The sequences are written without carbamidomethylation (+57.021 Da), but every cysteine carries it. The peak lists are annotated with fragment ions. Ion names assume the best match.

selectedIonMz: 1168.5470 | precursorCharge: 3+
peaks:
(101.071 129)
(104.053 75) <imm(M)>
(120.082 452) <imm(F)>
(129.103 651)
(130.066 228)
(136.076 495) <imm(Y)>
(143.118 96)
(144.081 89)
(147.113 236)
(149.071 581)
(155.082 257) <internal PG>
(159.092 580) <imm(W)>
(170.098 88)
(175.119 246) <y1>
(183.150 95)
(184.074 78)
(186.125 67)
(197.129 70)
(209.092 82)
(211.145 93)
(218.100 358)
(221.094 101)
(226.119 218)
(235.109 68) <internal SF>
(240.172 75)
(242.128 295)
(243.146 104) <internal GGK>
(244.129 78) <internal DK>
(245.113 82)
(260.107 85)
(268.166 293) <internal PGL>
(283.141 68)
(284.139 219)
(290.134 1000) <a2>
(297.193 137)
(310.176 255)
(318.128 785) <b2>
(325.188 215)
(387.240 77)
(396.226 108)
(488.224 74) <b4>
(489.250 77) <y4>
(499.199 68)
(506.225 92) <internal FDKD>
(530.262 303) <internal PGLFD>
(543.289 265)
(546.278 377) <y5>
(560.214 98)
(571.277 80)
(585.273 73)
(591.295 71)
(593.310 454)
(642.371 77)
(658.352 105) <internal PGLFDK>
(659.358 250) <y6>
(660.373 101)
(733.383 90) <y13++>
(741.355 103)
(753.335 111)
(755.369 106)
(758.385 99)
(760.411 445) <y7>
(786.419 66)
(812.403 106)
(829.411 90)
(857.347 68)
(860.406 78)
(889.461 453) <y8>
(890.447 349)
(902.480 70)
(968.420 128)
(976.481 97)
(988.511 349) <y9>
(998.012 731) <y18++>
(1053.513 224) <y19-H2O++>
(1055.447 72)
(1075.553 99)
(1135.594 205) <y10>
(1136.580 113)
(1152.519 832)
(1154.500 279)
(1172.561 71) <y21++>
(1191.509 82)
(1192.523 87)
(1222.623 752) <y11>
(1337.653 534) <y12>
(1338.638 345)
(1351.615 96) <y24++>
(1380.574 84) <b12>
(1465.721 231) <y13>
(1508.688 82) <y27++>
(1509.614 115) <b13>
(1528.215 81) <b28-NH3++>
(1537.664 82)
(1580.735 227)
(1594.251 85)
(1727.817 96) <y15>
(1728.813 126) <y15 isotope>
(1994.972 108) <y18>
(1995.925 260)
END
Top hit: WMIGGKEDENGYQ[Deamidated]PGLFDKDSFVETLGGWAR [likely, 80%] or WMIGGKEDEN[Deamidated]GYQPGLFDKDSFVETLGGWAR [unlikely, 15%]
Precursor neutral mass: 3502.619 Da

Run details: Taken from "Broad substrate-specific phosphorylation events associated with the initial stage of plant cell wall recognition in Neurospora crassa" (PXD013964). Species: Neurospora crassa. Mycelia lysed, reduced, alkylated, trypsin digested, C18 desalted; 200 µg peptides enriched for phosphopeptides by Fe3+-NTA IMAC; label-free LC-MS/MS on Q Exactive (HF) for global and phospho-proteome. Sample conditions: strain: FGSC 2489; genotype: wild type; medium: Vogel's salts, pre-grown on 2% sucrose; treatment: D-xylose; dose: 2 mM; time: 2 minute. The peptides result from digestion with trypsin.